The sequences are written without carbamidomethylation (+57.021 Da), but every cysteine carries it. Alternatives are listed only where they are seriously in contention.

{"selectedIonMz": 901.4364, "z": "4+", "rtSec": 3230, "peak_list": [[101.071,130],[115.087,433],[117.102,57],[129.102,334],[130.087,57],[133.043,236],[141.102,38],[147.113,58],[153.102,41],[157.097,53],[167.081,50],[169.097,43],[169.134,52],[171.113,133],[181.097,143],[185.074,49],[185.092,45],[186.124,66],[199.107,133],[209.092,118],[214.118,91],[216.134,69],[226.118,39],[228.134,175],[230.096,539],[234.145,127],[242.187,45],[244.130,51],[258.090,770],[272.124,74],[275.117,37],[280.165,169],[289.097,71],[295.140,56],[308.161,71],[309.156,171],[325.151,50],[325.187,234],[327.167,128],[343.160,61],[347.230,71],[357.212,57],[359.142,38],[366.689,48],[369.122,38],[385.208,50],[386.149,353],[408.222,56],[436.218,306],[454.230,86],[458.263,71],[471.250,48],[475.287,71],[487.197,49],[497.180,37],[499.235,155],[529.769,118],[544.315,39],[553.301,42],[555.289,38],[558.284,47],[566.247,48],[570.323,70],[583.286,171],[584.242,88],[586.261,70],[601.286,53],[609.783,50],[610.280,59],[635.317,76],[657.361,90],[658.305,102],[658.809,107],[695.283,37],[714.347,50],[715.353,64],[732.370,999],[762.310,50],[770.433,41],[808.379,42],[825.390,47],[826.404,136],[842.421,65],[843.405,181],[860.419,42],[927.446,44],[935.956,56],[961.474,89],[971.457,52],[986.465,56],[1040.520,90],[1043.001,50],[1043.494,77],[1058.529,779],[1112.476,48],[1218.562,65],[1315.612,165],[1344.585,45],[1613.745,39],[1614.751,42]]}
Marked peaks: 732.370 y6, 1058.529 y9, 258.090 int. PC, 230.096 int. PC-CO, 386.149 int. QPC, 129.102 y1-H2O, 436.218 b4-H2O, 133.043 immonium C(cam), 325.187 int. PVQ, 843.405 y7-NH3, 228.134 int. VQ, 583.286 b5-H2O, 309.156 y5-H2O++, 1315.612 y11, 499.235 int. PCQL, 826.404 b7-H2O, 199.107 a2, 101.071 immonium Q, 327.167 int. PTQ, 234.145 y2, 209.092 b2-H2O, 529.769 y9++, 658.809 y11++ isotope, 658.305 y11++, 214.118 int. VN, 1040.520 y9-H2O, 961.474 y8, 454.230 b4, 1043.494 b28+++, 635.317 y5, 272.124 int. VDG, 475.287 y4, 308.161 b3-H2O, 347.230 y3, 289.097 int. CQ, 458.263 y4-NH3, 586.261 int. PCQLS, 216.134 y2-H2O, 186.124 int. VN-CO, 1218.562 y10, 842.421 y7-H2O, 343.160 int. EVN, 610.280 y10++ isotope, 147.113 y1, 357.212 int. KEV, 130.087 y1-NH3, 935.956 b17-H2O++, 157.097 int. GV, 244.130 int. KD, 1043.001 b19-NH3++, 609.783 y10++, 325.151 int. EVN-H2O, 385.208 int. DGVI, 167.081 int. SP-H2O, 487.197 int. CPTQ, 366.689 y6++, 566.247 b10-NH3++, 185.092 int. SP, 242.187 int. IK, 1344.585 b12-H2O, 808.379 y14++, 1614.751 b15-NH3, 226.118 int. QP
Candidate peptides:
1. EPVQFKDCGSVDGVIKEVNVSPCPTQPCQLSK - 0.90
PTMs: only the fixed ones
Molecular formula: C153H248N42O52S3
Calculated monoisotopic mass: 3601.7215 Da
Mass error: -1.4 ppm
Bond coverage: 12 of 31
Source protein: NPC intracellular cholesterol transporter 2 (NPC2, P61916)
Organism: Homo sapiens
Measured neutral mass: 3601.716 Da
Residues whose order the peaks leave open: E1-Q4, F5-V18, N19-S21, T25-Q26

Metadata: This sample is of Homo sapiens origin. Ions fragmented via HCD.